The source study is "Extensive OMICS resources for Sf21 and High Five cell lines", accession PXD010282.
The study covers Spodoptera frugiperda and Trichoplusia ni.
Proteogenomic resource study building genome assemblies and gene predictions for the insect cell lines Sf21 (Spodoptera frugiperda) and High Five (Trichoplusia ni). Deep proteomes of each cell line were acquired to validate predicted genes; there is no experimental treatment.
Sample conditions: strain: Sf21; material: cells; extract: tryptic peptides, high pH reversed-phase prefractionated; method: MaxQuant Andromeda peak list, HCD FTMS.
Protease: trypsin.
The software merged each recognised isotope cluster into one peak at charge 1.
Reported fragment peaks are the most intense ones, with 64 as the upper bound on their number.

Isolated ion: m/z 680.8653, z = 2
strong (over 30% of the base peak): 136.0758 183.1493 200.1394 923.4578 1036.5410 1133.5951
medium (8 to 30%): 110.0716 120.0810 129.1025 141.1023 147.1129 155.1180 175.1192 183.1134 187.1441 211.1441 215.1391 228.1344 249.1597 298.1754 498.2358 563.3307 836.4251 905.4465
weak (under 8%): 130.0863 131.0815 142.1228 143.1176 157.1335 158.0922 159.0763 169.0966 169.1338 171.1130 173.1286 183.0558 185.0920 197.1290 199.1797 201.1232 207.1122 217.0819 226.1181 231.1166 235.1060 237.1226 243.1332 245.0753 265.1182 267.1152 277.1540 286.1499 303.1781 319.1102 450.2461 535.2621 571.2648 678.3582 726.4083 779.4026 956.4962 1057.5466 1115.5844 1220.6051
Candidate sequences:
1. NIPLSGTDLFQR: very high
Precursor mass error: +1.0 ppm; Share of listed intensity explained: 68%; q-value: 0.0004; Measured neutral mass: 1359.716 Da
Fragment annotation:
- imm(F), 120.08
- GT-CO internal, 131.08
- y(1)-NH3, 158.09
- GT internal, 159.08
- LS-CO internal, 173.13
- y(1), 175.12
- LS-H2O internal, 183.11
- IP-CO internal, 183.15
- a(2), 200.14
- LS internal, 201.12
- IP internal, 211.14
- TD internal, 217.08
- b(2), 228.13
- y(2)-NH3, 286.15
- PLS internal, 298.18
- y(2), 303.18
- y(3), 450.25
- y(4), 563.33
- y(5), 678.36
- y(6), 779.40
- y(7), 836.43
- y(8)-H2O, 905.45
- y(8), 923.46
- y(9), 1036.54
- y(10)-H2O, 1115.58
- y(10), 1133.60